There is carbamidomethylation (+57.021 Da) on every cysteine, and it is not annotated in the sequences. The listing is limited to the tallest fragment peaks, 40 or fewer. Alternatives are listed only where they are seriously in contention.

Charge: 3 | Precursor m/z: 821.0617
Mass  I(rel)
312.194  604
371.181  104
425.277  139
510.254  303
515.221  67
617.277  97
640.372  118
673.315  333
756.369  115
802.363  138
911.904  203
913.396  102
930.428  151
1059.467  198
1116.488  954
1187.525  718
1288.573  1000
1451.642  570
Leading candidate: [+27.9949]-IGILNTPSWYTAGEQEYFTDK
Estimated confidence: strong, 85%
Alternatives: something else - very weak, 15%
Modified residues: formylation on the N-terminus
Formula: C113H161N25O37
Mass error: +6.0 ppm
Matched intensity: 90%
Measured neutral mass: 2460.163 Da
Order not shown by the fragments: I1-I3, N5-T6, P7-W9, F18-K21
Explained peaks: 312.194 = b3, 425.277 = b4, 510.254 = y4, 640.372 = b6, 673.315 = y5, 802.363 = y6, 913.396 = y7-NH3, 930.428 = y7, 1059.467 = y8, 1116.488 = y9, 1187.525 = y10, 1288.573 = y11, 1451.642 = y12

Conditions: organism=Arabidopsis thaliana. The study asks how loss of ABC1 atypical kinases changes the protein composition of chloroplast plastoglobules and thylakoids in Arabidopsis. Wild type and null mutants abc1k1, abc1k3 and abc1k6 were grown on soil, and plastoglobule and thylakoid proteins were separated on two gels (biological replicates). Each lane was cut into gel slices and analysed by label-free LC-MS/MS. Experimental condition: strain: Col-0; time: 2.5 weeks growth; medium: soil, 16 hour photoperiod. Digestion protease: trypsin. Analysis was carried out on Q Exactive.